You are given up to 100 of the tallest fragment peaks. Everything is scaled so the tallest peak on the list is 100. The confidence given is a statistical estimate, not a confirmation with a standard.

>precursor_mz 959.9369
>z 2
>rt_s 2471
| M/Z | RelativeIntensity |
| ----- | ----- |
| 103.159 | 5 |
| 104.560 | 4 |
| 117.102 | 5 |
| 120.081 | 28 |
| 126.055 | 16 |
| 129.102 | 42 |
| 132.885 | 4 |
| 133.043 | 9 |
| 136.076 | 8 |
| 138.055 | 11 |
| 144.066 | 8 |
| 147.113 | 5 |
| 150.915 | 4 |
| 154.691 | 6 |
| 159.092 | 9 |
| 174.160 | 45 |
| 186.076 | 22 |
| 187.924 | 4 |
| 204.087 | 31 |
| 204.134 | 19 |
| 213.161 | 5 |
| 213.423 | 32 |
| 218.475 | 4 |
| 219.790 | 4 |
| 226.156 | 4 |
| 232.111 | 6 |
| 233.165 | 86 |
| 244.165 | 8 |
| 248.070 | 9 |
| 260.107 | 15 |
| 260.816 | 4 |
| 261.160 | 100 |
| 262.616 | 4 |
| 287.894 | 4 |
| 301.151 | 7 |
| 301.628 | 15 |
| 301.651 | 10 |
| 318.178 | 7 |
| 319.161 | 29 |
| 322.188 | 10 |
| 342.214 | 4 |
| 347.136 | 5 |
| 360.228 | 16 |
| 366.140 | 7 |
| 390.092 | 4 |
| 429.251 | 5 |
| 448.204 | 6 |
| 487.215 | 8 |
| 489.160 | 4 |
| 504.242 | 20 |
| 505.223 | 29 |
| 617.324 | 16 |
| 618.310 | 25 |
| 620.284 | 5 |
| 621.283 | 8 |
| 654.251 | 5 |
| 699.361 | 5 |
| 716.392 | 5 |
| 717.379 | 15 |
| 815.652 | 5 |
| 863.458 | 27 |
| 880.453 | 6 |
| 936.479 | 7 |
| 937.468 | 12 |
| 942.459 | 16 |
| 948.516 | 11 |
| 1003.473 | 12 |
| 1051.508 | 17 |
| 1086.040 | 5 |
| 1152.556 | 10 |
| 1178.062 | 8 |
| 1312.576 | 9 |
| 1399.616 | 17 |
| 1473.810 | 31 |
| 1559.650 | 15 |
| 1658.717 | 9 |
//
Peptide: FIVC[+57.0215]SC[+57.0215]TNGYVLGEN[+0.9840]GK
Confidence in the match: very likely
Molecular formula: C82H127N21O28S2
Intensity explained: 54%
Bond coverage: 14 of 16
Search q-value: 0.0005
Source protein: coagulation factor Xa (f10.L, Q6PAG2)
Position in protein: 145-161
Residues the ladder does not order: F1-I2, G9-Y10
Annotation: immonium F 120.081; y1-H2O 129.102; immonium C(cam) 133.043; immonium Y 136.076; y1 147.113; y2 204.134; IV internal 213.161; VC[+57.0215]-CO internal 232.111; a2 233.165; C[+57.0215]S internal 248.070; VC[+57.0215] internal 260.107; b2 261.160; y3-H2O 301.151; y3 319.161; b3-H2O 342.214; VC[+57.0215]S internal 347.136; b3 360.228; y4 448.204; y5-H2O 487.215; y5 505.223; y6 618.310; y7-H2O 699.361; y7 717.379; y9 937.468; y10 1051.508; y11 1152.556; y12 1312.576; y13 1399.616; y14 1559.650; y15 1658.717

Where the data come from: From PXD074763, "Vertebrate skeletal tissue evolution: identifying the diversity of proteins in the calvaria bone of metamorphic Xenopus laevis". The material is from Xenopus laevis. Experimental condition: material: calvaria bone (frontoparietal); time: stage NF60 (metamorphic tadpole). Peptides were produced with trypsin as the protease. Setup: Q Exactive HF-X, HCD.